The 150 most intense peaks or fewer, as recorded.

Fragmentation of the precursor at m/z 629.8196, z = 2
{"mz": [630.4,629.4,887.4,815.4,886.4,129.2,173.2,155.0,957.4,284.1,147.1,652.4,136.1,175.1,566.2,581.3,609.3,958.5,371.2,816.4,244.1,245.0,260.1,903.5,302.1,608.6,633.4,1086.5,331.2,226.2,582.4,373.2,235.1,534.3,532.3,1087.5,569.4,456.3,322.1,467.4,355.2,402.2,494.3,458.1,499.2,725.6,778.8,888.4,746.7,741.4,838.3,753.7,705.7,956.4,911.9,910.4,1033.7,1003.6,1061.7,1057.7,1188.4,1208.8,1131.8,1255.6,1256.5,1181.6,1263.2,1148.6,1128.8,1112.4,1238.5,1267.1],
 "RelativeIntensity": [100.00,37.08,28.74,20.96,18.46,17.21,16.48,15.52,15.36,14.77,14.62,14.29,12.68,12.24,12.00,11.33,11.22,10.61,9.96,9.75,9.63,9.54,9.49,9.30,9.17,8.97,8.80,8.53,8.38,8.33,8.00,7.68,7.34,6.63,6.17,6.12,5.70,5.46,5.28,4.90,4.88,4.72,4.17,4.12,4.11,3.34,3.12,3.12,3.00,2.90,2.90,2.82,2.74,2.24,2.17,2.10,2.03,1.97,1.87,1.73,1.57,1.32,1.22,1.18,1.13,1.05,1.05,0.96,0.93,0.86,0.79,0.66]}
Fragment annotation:
136.1 immonium Y
147.1 y1
155.0 b2-H2O
173.2 b2
260.1 y2
284.1 b3-H2O
302.1 b3
331.2 y3
355.2 b4-H2O
373.2 b4
494.3 y4
581.3 y5
652.4 y6
815.4 y7
816.4 y7 isotope
886.4 y8
910.4 b9-H2O
957.4 y9
958.5 y9 isotope
1086.5 y10
1087.5 y10 isotope
1112.4 b11
Proposed sequence: ATEAAYASYALK
Confidence: 0.99
Mods: none | Precursor error: +0.4 ppm | Share of listed intensity explained: 38% | Neutral mass: 1257.625 Da | Residues the ladder does not order: A1-T2

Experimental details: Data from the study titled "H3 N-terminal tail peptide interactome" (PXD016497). Material from Xenopus laevis was analysed. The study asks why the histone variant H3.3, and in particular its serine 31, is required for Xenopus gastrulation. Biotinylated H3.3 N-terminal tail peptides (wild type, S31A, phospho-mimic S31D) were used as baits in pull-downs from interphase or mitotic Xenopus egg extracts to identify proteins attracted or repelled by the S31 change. Proteins were digested with trypsin. Fragmentation was carried out by HCD, with Orbitrap Fusion as the instrument. Fragment masses are of low resolution, good to about 0.5 m/z.